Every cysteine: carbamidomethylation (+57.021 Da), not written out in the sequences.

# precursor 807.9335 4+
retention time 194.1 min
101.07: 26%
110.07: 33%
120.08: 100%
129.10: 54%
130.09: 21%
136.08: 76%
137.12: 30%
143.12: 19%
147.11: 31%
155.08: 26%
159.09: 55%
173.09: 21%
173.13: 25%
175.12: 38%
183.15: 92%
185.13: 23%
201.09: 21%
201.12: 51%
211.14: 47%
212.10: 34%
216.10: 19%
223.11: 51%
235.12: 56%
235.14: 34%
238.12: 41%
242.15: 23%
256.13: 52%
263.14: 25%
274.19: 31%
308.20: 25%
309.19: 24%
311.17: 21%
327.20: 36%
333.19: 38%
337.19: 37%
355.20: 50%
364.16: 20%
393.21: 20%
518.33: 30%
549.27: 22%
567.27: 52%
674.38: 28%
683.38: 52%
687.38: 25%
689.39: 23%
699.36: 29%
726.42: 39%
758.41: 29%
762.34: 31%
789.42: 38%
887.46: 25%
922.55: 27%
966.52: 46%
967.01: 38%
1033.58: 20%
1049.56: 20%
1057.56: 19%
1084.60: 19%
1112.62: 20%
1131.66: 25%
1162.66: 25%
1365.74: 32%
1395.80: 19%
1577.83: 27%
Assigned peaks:
147.11  y1+ +K
333.19  y2+ +W
1131.66  y10+
1365.74  y12+ +PH
683.38  y12++
1577.83  y14+ +PD
789.42  y14++
966.52  y18++
263.14  b2+ +VY
549.27  b5+ +SAQ
129.10  y1-H2O+
130.09  y1-NH3+
674.38  y12-H2O++
762.34  b8-H2O+
235.14  a2+
238.12  internal PGT-H2O
256.13  internal PGT
308.20  internal PPL
355.20  internal PGTV
518.33  internal PPLPL
101.07  imm(Q)
110.07  imm(H)
136.08  imm(Y)
159.09  imm(W)
Candidate: VYSAQGSSPPLPLPGTVPDPHTLAVETALWK
ID confidence: 90%
PTMs: none
Chemical formula: C149H230N36O44
Calculated monoisotopic mass: 3227.6867 Da
Explained intensity: 41%
Neutral mass: 3227.705 Da
Order not fixed by the main ion series: V1-Y2, S3-Q5, G6-L13, P14-V17, P18-D19, P20-H21, T22-L29

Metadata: The sample was sourced from Homo sapiens. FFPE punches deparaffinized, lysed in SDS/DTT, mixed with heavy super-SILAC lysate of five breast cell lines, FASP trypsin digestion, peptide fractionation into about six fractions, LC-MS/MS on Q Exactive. Conditions of this sample: material: breast tumour tissue (FFPE) spiked with super-SILAC mix. The digesting enzyme was trypsin. Peptides were fragmented with HCD.